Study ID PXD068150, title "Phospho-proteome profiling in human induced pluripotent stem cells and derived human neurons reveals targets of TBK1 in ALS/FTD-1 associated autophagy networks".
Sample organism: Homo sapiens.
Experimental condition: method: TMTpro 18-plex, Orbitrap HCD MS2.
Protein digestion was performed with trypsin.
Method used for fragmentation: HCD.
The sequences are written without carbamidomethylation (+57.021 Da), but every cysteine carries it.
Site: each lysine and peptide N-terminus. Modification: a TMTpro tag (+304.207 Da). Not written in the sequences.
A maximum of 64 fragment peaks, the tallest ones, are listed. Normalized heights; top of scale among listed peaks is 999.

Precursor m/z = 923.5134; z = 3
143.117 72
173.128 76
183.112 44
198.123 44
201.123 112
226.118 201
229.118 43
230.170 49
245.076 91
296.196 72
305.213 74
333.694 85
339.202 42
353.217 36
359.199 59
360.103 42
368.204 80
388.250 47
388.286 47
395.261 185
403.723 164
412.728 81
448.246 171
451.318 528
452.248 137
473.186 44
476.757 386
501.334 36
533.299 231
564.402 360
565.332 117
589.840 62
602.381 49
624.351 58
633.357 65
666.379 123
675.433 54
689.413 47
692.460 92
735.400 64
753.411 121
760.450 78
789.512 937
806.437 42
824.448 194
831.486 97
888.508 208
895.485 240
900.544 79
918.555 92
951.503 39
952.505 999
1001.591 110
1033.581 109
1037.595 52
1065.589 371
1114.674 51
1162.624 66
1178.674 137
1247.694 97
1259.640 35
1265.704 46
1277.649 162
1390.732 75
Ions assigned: 451.318 is y1 +K, 564.402 is y2 +L, 692.460 is y3 +Q, 789.512 is y4 +P, 395.261 is y4++, 918.555 is y5 +E, 1033.581 is y6 +D, 1162.624 is y7 +E, 1277.649 is y8 +D, 1390.732 is y9 +L, 452.248 is b1 +M(ox), 565.332 is b2 +I, 666.379 is b3 +T, 753.411 is b4 +S, 824.448 is b5 +A, 895.485 is b6 +A, 952.505 is b7 +G, 1065.589 is b8 +I, 1178.674 is b9 +I, 1265.704 is b10 +S, 675.433 is y3-NH3, 900.544 is y5-H2O, 1259.640 is y8-H2O, 501.334 is b2-CH4SO, 602.381 is b3-CH4SO, 689.413 is b4-CH4SO, 735.400 is b4-H2O, 760.450 is b5-CH4SO, 806.437 is b5-H2O, 831.486 is b6-CH4SO, 888.508 is b7-CH4SO, 1001.591 is b8-CH4SO, 1114.674 is b9-CH4SO, 1247.694 is b10-H2O, 1037.595 is a8, 173.128 is int IS-CO, 183.112 is int IS-H2O, 198.123 is int PQ-CO, 201.123 is int IS, 226.118 is int PQ, 229.118 is int LD, 245.076 is int DE, 339.202 is int PQL, 360.103 is int DED, 473.186 is int LDED, 305.213 is whole tag
Sequence: M(ox)ITSAAGIISLLDEDEPQLK - 99%
Modified residues: oxidation on M1; Elemental formula: C109[13C]14H208N24[15N]4O40S; Calculated monoisotopic mass: 2767.5174 Da; Share of listed intensity explained: 79%; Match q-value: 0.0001; Species: Homo sapiens; Precursor neutral mass: 2767.518 Da; Residues the ladder does not order: none